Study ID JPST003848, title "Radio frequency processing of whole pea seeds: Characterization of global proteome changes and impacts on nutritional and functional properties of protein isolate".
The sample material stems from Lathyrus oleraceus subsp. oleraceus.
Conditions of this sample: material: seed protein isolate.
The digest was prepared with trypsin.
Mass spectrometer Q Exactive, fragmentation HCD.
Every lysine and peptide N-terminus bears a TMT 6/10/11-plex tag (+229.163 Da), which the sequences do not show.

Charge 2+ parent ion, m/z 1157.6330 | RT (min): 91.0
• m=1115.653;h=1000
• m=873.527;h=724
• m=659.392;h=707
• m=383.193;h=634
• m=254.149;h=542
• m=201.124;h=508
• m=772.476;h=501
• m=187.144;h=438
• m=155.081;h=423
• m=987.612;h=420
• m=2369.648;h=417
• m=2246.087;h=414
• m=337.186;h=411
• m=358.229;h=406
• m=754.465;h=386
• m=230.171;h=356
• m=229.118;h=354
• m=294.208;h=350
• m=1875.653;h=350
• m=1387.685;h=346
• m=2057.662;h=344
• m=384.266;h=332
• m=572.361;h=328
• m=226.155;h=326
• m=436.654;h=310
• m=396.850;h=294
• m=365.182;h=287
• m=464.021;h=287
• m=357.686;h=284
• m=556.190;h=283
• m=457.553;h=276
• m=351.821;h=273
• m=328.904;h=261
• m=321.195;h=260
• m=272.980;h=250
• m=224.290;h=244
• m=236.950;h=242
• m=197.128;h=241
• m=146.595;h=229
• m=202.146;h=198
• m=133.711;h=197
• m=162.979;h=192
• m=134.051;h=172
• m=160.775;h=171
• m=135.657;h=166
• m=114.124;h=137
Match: QITSITIEPGVEVEVTIADA [highly likely]
Elemental formula: C99[13C]4H173N22[15N]O36
Precursor error: -0.2 ppm
Precursor neutral mass: 2313.251 Da
Residues whose order the peaks leave open: I2-T3, I7-E8, P9-A20
Fragment ions: 358.229 (b1 +Q), 572.361 (b3 +IT), 659.392 (b4 +S), 772.476 (b5 +I), 873.527 (b6 +T), 1115.653 (b8 +IE), 754.465 (b5-H2O), 254.149 (PGV internal), 383.193 (EPGV internal), 230.171 (intact tag)